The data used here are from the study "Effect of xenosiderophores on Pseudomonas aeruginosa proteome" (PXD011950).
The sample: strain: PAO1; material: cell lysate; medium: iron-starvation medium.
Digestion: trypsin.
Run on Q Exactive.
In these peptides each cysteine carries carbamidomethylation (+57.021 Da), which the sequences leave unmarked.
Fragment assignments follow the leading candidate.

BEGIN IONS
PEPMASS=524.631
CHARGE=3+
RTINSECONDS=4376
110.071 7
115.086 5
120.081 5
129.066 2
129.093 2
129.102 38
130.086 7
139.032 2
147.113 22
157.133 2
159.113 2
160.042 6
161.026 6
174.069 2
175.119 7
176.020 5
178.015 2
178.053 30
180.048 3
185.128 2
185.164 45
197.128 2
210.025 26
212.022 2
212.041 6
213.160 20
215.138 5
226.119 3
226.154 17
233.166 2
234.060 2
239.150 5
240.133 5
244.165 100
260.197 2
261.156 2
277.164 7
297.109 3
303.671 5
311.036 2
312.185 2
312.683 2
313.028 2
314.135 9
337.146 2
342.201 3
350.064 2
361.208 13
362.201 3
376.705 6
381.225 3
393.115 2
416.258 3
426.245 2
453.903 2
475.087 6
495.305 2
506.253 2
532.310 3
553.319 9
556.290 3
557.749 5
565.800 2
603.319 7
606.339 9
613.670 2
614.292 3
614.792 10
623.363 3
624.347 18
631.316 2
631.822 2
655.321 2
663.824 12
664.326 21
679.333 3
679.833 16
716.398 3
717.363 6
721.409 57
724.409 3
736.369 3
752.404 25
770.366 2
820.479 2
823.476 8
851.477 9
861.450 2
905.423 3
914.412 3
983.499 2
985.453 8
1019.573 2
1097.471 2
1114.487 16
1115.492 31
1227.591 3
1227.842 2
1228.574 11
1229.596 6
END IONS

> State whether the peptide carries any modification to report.
Nope.

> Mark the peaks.
- 175.12: y1 +R
- 416.26: y3 +LQ
- 553.32: y4 +H
- 277.16: y4++
- 312.68: y5++ +A
- 721.41: y6 +P
- 361.21: y6++
- 820.48: y7 +V
- 624.35: b5
- 752.40: b6 +Q
- 376.71: b6++
- 851.48: b7 +V
- 426.25: b7++
- 1019.57: b9 +PA
- 381.23: b3-H2O
- 240.13: b4-NH3++
- 606.34: b5-H2O
- 303.67: b5-H2O++
- 215.14: a2
- 724.41: a6
- 823.48: a7
- 495.31: int. LRPQ
- 110.07: Imm-H

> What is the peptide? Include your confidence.
- ELRPQQVPAHLQR (near certain, 99%)

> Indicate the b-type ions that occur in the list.
b5, b6, b7 and b9.

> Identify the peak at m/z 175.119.
The m/z 175.119 peak is y1, meaning the last residue (R), charge 1+.

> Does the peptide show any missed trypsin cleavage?
None present.